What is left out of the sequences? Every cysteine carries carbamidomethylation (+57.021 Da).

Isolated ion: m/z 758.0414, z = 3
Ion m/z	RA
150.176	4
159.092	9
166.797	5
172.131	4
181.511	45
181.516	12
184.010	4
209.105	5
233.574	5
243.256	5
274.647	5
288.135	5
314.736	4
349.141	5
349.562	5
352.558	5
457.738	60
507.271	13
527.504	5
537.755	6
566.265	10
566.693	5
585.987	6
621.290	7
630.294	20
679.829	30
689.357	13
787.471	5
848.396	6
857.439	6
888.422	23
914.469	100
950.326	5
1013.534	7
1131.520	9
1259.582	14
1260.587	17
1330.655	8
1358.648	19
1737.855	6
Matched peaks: {"689.357": "y6", "914.469": "y8", "457.738": "y8²⁺", "1013.534": "y9", "507.271": "y9²⁺", "888.422": "b7", "537.755": "b8²⁺", "1131.520": "b9", "566.265": "b9²⁺", "1259.582": "b10", "630.294": "b10²⁺", "1358.648": "b11", "679.829": "b11²⁺", "621.290": "b10-H2O²⁺", "1330.655": "a11", "159.092": "W immonium", "1260.587": "b10 13C"}
Candidate: SWRTDLEWGQVPQGVEQTR, probability 90%
Mods: none
Calculated mass: 2271.1032 Da
Intensity explained: 69%
Bonds covered: 6 of 18
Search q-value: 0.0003
Source protein: Deleted in lung and esophageal cancer protein 1 Ig-like domain-containing protein (CHLRE_06g296850v5, A0A2K3DQM4)
Measured neutral mass: 2271.102 Da

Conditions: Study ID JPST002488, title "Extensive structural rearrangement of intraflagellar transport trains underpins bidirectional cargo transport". The sample analysed here came from Chlamydomonas reinhardtii. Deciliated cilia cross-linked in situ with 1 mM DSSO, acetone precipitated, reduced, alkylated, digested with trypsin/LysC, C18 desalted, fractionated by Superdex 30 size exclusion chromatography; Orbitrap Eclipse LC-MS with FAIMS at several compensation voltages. Sample conditions: strain: CC-4422 (dhc1b-3, mt+); genotype: dhc1b-3 temperature-sensitive dynein-2 heavy chain mutant; material: cilia; treatment: 34 °C for 10 hours, in situ DSSO cross-linking; medium: Tris-acetate-phosphate (TAP); extract: DSSO cross-linked peptides, size exclusion chromatography fraction; fraction: SEC B12. Enzyme used for proteolysis: trypsin. Recorded on Orbitrap Eclipse.